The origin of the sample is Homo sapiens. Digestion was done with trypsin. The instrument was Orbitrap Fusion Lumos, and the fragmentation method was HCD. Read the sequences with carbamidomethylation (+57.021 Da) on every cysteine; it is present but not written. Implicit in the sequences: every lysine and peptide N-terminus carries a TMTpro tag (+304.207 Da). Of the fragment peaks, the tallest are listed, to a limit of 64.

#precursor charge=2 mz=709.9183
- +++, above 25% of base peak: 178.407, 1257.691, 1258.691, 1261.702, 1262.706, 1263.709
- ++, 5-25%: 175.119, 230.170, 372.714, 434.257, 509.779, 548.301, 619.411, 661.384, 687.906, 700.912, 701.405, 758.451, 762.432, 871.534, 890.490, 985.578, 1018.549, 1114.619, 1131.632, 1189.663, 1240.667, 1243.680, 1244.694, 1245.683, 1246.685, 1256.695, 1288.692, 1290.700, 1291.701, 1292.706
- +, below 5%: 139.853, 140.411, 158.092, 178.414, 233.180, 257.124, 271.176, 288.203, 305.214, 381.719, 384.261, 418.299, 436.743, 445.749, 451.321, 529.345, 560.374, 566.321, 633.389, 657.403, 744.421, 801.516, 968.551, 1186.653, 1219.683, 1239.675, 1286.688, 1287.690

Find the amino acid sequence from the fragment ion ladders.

The precursor's neutral mass is 1417.822 Da, given m/z 709.9183 and charge 2+.

y series | from C-terminus | start H2O + H+ (19.018):
y1 175.119: +156.101 = R
y2 288.203: +113.084 = L/I
y4 529.345: +241.142 = a gap that could be L/I + Q
y5 657.403: +128.058 = Q
y6 758.451: +101.048 = T
y7 871.534: +113.083 = L/I
y8 985.578: +114.044 = N
What is left from the last y ion to MH+: 433.25 = E with the terminal +304.21

Start at 1.007 (a proton) and follow the b series from the N-terminus:
b1 434.257: +433.250 = E with the terminal +304.21
b2 548.301: +114.044 = N
b3 661.384: +113.083 = L/I
b4 762.432: +101.048 = T
b5 890.490: +128.058 = Q
b6 1018.549: +128.059 = Q
b7 1131.632: +113.083 = L/I
From the final b ion to the full peptide (MH+, water subtracted): 269.19 = a gap that could be L/I + R

The match is the peptide ENLTQQLLR. Its calculated mass is 1417.821 Da. These steps cannot tell L from I.

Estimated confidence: confident, 99%
Assignments: 158.09 y1-17, 175.12 y1, 271.18 y2-17, 288.20 y2, 305.21 tag ion, 384.26 y3-17, 434.26 b1, 529.35 y4, 548.30 b2, 633.39 a3, 657.40 y5, 661.38 b3, 700.91 precursor-18^2+, 701.41 precursor-17^2+, 744.42 b4-18, 758.45 y6, 762.43 b4, 871.53 y7, 890.49 b5, 968.55 y8-17, 985.58 y8, 1018.55 b6, 1131.63 b7